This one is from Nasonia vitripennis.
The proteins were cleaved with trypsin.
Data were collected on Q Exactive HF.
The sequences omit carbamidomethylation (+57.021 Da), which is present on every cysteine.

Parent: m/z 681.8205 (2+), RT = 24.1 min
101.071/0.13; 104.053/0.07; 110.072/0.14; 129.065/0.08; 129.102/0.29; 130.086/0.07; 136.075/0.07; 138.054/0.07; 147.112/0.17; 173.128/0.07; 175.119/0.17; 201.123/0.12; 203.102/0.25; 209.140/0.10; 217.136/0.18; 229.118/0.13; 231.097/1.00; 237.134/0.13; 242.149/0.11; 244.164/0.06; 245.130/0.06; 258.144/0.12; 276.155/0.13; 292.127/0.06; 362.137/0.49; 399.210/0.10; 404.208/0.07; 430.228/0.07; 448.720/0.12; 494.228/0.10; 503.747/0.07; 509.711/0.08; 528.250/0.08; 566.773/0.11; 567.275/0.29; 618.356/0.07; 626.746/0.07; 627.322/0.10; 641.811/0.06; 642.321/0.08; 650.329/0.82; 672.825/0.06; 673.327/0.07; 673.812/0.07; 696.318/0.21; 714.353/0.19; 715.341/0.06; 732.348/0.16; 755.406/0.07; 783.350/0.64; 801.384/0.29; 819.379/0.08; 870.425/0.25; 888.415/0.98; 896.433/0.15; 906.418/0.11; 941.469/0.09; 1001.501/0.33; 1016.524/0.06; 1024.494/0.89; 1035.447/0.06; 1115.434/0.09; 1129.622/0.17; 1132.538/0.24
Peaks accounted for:
y1: 175.119
y3: 399.210
y4: 528.250
y5: 627.322
y6: 714.353
y7: 801.384
y8: 888.415
y9: 1001.501
y10: 1132.538
y10++: 566.773
b2: 231.097
b3: 362.137
a2: 203.102
Imm-M: 104.053
Imm-H: 110.072
Possible peptides:
1. TEMISSSVESHR - 0.99
Mods: none
Chemical formula: C54H91N17O22S
Mass error: +1.4 ppm
Explained intensity: 38%
Cleavages seen: 9 of 11
Neutral mass: 1361.626 Da
Residues the ladder does not order: T1-E2, S10-H11